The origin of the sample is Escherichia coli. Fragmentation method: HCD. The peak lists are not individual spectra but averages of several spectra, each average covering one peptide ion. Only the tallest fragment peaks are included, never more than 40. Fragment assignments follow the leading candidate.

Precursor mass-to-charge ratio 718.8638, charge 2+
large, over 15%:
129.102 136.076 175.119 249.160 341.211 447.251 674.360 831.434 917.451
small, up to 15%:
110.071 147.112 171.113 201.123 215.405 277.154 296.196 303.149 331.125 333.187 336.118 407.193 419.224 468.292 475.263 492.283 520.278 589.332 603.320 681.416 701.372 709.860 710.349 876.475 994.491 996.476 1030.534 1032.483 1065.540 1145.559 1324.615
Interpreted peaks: y1 at 175.119, y3 at 333.187, y8 at 917.451, y9 at 1030.534, y10 at 1145.559, b3 at 407.193, b4 at 520.278, a4 at 492.283, p-H2O^2+ at 709.860, p-NH3^2+ at 710.349, internal PVV at 296.196, imm. Y at 136.076
Interpretation: KYDIPVVM(carb)DSAR
ID confidence: 0.90
Theoretical neutral mass: 1435.7130 Da
Bonds covered: 5 of 11
Protein's organism: Escherichia coli